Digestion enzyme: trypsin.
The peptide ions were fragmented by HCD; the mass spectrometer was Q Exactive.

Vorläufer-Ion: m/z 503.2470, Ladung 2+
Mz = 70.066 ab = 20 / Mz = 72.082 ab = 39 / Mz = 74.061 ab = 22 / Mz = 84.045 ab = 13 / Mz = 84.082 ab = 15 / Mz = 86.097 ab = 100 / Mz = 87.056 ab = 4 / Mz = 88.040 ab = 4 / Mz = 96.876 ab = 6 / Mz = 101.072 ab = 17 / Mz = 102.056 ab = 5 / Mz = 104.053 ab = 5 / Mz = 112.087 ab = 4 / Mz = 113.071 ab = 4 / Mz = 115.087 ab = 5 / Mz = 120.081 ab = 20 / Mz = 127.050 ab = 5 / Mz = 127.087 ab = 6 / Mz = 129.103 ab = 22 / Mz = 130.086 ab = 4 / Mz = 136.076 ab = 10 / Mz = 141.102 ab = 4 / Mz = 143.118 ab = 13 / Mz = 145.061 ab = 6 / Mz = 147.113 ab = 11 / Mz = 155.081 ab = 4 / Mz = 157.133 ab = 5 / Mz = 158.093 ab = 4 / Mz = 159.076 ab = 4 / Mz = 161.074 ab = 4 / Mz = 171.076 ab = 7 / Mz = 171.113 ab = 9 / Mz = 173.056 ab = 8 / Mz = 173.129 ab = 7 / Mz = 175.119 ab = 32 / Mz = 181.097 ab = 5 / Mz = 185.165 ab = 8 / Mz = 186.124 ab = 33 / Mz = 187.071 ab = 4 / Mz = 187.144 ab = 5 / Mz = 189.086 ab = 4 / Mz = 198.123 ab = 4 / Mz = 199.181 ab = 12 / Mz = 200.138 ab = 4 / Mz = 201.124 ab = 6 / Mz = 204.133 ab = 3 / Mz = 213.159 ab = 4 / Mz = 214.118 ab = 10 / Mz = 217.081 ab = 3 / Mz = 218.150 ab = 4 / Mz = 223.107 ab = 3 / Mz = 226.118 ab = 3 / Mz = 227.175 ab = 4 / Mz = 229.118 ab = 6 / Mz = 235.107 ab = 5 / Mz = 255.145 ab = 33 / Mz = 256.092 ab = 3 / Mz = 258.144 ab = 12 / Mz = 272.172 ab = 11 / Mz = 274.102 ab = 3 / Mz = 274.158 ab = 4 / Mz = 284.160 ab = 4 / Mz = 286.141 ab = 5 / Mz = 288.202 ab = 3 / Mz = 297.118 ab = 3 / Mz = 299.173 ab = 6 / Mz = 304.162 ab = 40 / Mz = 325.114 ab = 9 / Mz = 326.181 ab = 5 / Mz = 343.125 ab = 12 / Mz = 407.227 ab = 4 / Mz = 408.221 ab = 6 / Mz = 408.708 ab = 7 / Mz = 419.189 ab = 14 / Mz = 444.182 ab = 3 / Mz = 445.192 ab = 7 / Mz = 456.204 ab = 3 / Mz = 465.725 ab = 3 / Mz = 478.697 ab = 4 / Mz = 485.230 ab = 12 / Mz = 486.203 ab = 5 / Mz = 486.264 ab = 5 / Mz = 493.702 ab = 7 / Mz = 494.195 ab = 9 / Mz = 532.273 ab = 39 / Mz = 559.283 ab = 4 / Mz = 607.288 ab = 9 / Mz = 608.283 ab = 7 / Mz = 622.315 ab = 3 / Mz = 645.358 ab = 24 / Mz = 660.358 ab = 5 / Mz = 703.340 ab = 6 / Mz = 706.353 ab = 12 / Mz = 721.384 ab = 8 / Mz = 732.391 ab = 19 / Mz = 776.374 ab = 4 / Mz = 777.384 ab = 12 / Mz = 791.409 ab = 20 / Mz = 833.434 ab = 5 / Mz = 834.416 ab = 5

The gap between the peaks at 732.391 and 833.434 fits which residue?
They sit 101.043 apart, and that matches threonine (T) (residue mass 101.048).

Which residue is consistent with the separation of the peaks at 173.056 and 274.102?
Peak-to-peak difference 101.046; matches threonine (T), residue mass 101.048.

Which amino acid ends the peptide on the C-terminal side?
Arginine [R].

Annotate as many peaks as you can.
175.119 -> y1; 304.162 -> y2; 419.189 -> y3; 532.273 -> y4; 645.358 -> y5; 732.391 -> y6; 833.434 -> y7; 173.056 -> b2; 274.102 -> b3; 158.093 -> y1-NH3; 408.221 -> y7-H2O++; 408.708 -> y7-NH3++; 465.725 -> y8-H2O++; 256.092 -> b3-H2O; 343.125 -> b4-H2O; 456.204 -> b5-H2O; 145.061 -> a2; 74.061 -> imm T; 84.045 -> imm E-H2O; 86.097 -> imm L/I; 88.040 -> imm D; 102.056 -> imm E; 112.087 -> imm R-NH3

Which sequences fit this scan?
1. GDTSILDER (prob. 99%)